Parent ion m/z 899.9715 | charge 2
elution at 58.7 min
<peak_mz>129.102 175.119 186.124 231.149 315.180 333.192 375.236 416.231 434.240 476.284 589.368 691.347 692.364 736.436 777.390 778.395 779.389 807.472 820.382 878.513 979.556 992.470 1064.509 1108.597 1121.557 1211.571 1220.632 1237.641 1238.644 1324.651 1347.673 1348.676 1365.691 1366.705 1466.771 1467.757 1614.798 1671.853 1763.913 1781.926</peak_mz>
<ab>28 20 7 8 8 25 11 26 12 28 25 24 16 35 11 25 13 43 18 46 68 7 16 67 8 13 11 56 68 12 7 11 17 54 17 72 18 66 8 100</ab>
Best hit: KGFTQEETAAFLTSLR, probability 99%
PTMs: none | Error: +1.3 ppm | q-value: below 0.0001 | Protein: Uncharacterized protein (SMACR_05937, A0A8S8ZE80) | Residues: 134-149 | Measured neutral mass: 1797.928 Da | Residues whose order the peaks leave open: K1-G2, S14-L15
Fragment assignments: [(979.556, "y9"), (1238.644, "y11 M+1"), (1108.597, "y10"), (1237.641, "y11"), (878.513, "y8"), (807.472, "y7"), (736.436, "y6"), (476.284, "y4"), (416.231, "b4-H2O"), (333.192, "b3"), (589.368, "y5"), (691.347, "b6"), (175.119, "y1"), (820.382, "b7"), (1365.691, "y12"), (434.240, "b4"), (1220.632, "y11-NH3"), (375.236, "y3"), (1348.676, "y12-NH3"), (315.180, "b3-H2O"), (186.124, "b2"), (992.470, "b9")]

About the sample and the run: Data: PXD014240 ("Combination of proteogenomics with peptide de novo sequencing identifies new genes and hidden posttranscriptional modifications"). Derived from Sordaria macrospora. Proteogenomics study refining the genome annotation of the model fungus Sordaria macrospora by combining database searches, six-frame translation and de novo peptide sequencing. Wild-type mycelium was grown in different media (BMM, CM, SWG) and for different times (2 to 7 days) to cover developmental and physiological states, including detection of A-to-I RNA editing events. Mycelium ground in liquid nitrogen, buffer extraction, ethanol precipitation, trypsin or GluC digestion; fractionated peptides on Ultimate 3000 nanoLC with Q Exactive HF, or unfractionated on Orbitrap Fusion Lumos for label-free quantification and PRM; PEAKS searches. Recorded for this sample: strain: R19027 (wild type); genotype: wild type; genome: PRJNA391581; material: mycelium; time: 7 days; medium: BMM liquid medium; method: trypsin digestion, pH 8. Proteolytic enzyme: trypsin.